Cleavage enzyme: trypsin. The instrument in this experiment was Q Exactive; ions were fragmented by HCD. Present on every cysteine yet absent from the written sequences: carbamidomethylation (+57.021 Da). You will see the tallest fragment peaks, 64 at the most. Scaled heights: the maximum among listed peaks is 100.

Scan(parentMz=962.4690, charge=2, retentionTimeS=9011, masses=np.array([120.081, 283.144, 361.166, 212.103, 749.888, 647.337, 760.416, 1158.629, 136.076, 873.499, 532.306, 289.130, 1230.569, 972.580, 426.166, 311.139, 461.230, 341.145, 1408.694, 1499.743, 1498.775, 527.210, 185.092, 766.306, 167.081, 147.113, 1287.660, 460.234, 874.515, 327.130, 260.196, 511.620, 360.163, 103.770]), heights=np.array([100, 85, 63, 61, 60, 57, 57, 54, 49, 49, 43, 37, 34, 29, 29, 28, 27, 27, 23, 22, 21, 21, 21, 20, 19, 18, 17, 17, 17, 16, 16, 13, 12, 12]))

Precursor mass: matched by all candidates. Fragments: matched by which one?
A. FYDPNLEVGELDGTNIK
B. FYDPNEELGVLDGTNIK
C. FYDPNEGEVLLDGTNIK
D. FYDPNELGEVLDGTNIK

Candidate C, FYDPNEGEVLLDGTNIK.

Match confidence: 99%
Fragment assignments: {"147.113": "y1", "260.196": "y2", "532.306": "y5", "647.337": "y6", "760.416": "y7", "873.499": "y8", "972.580": "y9", "1158.629": "y11", "1287.660": "y12", "1498.775": "y14", "749.888": "y14++", "311.139": "b2", "426.166": "b3", "766.306": "b6", "283.144": "a2", "212.103": "int PN", "327.130": "int DPN", "341.145": "int PNE", "527.210": "int PNEGE", "120.081": "imm F", "136.076": "imm Y"}